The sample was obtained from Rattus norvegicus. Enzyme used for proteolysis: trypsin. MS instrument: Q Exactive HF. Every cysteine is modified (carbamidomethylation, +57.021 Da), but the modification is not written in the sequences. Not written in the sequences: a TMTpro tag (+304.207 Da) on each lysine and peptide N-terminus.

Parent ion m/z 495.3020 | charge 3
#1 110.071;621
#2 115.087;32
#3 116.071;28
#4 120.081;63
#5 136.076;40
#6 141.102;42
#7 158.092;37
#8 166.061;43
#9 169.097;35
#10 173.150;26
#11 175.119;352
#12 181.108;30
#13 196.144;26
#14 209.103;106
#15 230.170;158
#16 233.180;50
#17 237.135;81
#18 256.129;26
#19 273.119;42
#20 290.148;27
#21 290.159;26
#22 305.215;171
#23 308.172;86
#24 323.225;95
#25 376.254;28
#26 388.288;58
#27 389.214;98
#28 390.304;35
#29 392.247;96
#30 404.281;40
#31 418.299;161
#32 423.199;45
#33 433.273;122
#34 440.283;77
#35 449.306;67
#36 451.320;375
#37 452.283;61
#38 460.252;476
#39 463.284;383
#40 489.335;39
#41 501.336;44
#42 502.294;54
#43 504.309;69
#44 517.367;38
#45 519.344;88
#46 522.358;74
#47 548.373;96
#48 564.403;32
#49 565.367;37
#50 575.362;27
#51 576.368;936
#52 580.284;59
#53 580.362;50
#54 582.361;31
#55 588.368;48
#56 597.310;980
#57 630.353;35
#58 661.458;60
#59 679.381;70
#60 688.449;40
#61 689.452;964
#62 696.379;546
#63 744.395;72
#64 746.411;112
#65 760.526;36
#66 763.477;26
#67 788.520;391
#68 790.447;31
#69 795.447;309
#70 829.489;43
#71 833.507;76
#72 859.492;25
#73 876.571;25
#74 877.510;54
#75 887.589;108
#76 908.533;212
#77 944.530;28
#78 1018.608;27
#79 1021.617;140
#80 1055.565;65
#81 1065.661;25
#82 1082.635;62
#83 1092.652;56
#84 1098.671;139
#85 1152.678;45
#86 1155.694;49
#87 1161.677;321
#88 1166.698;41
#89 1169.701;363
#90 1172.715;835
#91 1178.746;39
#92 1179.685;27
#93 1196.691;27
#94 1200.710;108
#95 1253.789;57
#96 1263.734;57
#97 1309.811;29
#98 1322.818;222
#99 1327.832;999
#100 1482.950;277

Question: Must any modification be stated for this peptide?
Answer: None.

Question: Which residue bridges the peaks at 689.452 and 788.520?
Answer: The spacing of 99.068 matches valine (V), whose residue mass is 99.068.

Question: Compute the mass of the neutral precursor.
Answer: 1482.884 Da, found by subtracting 1.00728 from the m/z and multiplying the difference by 3.

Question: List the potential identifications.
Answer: SALLVVHAVDR (prob. 99%)

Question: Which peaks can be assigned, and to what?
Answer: {"597.31": "y5", "689.45": "b4", "576.37": "b3", "110.07": "imm(H)", "696.38": "y6", "460.25": "y4", "788.52": "b5", "463.28": "b2", "175.12": "y1", "795.45": "y7", "908.53": "y8", "305.22": "tag ion", "1021.62": "y9", "887.59": "b6", "209.10": "internal-HA", "389.21": "y3", "548.37": "a3", "392.25": "b1", "308.17": "internal-VHA", "237.14": "internal-VH", "661.46": "a4", "580.28": "y5-17", "1092.65": "y10", "423.20": "internal-HAVD", "273.12": "y2-17", "158.09": "y1-17", "760.53": "a5", "181.11": "internal-HA-28", "290.15": "y2"}

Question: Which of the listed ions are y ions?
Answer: y1, y2, y3, y4, y5, y6, y7, y8, y9 and y10.

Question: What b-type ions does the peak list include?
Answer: b1, b2, b3, b4, b5 and b6.

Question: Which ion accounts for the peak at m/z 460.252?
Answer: m/z 460.252 represents y4, namely the last 4 residues (AVDR), charge 1+.

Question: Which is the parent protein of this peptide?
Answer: Phosphatidylinositol-3,5-bisphosphate 3-phosphatase MTMR3 (Mtmr3, Q5PQT2), residues 390 to 400.